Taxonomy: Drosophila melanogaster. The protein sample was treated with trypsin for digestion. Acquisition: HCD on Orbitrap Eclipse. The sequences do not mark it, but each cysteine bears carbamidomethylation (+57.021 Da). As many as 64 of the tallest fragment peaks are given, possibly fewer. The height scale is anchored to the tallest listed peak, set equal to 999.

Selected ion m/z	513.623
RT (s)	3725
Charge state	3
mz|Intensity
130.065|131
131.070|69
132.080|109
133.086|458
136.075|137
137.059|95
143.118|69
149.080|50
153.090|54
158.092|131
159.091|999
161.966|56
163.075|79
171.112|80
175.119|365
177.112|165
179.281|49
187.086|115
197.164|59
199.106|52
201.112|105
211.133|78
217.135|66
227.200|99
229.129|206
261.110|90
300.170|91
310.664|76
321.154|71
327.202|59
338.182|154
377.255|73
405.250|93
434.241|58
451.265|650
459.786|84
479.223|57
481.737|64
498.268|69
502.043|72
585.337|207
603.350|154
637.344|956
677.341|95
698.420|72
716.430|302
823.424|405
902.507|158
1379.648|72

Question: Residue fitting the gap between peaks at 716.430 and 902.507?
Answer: Subtraction gives 186.077, which matches the residue mass of tryptophan (W) (186.079).

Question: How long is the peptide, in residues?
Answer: Residues: 11.

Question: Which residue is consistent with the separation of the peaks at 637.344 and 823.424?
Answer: A residue mass of 186.079, that of tryptophan (W), matches the observed gap of 186.080.

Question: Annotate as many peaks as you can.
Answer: imm(Y) 136.075, y1-17 158.092, imm(W) 159.091, int(PT-28) 171.112, y1 175.119, int(PT) 199.106, int(LW) 300.170, y4-17^2 310.664, y2-17 321.154, y2 338.182, a3 377.255, b3 405.250, y3-17 434.241, y3 451.265, int(PTLW) 498.268, b5-18 585.337, b5 603.350, y4 637.344, b6-18 698.420, b6 716.430, y5 823.424, b7 902.507

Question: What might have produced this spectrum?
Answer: KIYPTLWWLYR (secure, 99%)

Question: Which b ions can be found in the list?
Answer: b3, b5, b6 and b7.

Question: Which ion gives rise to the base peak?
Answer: The ion at m/z 159.091 is imm(W), corresponding to the immonium ion of tryptophan.